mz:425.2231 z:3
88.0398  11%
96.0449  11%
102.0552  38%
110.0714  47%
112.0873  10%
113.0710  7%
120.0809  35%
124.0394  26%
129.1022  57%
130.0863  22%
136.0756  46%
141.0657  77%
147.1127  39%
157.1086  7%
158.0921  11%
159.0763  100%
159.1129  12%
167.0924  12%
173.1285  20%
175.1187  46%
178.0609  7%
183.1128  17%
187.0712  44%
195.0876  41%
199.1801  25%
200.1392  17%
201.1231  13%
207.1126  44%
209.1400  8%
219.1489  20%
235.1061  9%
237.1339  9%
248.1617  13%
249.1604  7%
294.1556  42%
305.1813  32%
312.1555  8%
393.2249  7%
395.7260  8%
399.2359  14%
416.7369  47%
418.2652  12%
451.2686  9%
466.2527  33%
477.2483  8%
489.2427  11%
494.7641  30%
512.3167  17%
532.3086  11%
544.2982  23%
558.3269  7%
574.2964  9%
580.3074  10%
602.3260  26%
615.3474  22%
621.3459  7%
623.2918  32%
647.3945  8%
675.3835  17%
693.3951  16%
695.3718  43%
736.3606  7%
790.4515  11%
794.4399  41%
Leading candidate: GEVGHVYNIGTK
Confidence in the match: secure, 99%
Theoretical neutral mass: 1272.6463 Da
Precursor mass error: +1.0 ppm
Explained intensity: 47%
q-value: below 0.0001
Protein match: Trifunctional UDP-glucose 4,6-dehydratase/UDP-4-keto-6-deoxy-D-glucose 3,5-epimerase/UDP-4-keto-L-rhamnose-reductase RHM1 (RHM1, Q9SYM5)
Protein positions: 242-253
Measured neutral mass: 1272.647 Da
Order not shown by the fragments: G1-E2
Identified fragments:
immonium E 102.0552
immonium H 110.0714
y1-18 129.1022
y1-17 130.0863
immonium Y 136.0756
y1 147.1127
a2 159.0763
b2 187.0712
y4-17^2 201.1231
y2 248.1617
internal-VGH 294.1556
y3 305.1813
internal-VGHV 393.2249
y4 418.2652
y8^2 466.2527
y9^2 494.7641
y5 532.3086
y10^2 544.2982
y6 695.3718
y7 794.4399

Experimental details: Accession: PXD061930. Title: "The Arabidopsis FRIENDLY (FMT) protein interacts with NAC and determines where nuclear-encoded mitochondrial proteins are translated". The biological source of the sample is Arabidopsis thaliana. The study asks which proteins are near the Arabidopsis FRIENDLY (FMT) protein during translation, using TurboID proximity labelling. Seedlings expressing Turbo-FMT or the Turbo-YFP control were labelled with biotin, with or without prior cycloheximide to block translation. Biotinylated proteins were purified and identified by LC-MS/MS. Recorded for this sample: material: seedlings; time: 8 days growth, 6 h biotin labelling; medium: liquid medium; extract: streptavidin-purified biotinylated proteins, on-bead trypsin digest. Digested with trypsin. The mass spectrometer was Q Exactive Plus.